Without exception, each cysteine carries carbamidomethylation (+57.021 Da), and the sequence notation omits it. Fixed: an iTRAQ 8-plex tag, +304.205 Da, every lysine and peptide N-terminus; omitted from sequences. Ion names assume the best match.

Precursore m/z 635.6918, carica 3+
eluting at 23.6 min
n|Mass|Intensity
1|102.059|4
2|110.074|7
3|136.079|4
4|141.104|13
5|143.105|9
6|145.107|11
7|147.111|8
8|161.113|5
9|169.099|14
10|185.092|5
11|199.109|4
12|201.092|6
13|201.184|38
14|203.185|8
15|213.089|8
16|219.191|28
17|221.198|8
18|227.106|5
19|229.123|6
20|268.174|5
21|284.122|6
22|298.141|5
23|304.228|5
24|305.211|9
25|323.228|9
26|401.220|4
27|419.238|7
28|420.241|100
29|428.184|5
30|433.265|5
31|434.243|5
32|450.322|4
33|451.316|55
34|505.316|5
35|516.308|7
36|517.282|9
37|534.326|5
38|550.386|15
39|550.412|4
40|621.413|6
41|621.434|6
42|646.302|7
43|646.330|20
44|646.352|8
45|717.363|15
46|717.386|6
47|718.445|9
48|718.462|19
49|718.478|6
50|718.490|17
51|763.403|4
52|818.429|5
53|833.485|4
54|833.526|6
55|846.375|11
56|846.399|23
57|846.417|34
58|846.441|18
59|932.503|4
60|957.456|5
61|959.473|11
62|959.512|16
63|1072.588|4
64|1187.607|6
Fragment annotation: 284.122: internal-DPA, 298.141: internal-PEA, 305.211: cleaved tag, 420.241: b1, 451.316: y1, 550.386: y2, 621.434: y3, 646.330: b3, 717.363: b4, 718.478: y4, 846.417: b5, 959.512: b6, 1072.588: b7, 1187.607: b8
Likeliest peptide: DPEAELIDPAVK (confidence 99%)
Modified residues: only the fixed ones | Precursor error: -9.5 ppm | Share of listed intensity explained: 41% | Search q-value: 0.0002 | Source protein: NAD-dependent epimerase/dehydratase domain-containing protein (Ahy_B03g067632, A0A445A7F0) | Protein positions: 96-107 | Organism: Arachis hypogaea | Neutral mass: 1904.054 Da

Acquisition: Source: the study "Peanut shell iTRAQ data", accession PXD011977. Biological source: Arachis hypogaea. Sample conditions: run type: fraction series; material: shell; extract: high-pH reversed-phase peptide fraction; itraq channels: mixed treatment conditions. Digest: trypsin. Data acquired on TripleTOF 5600.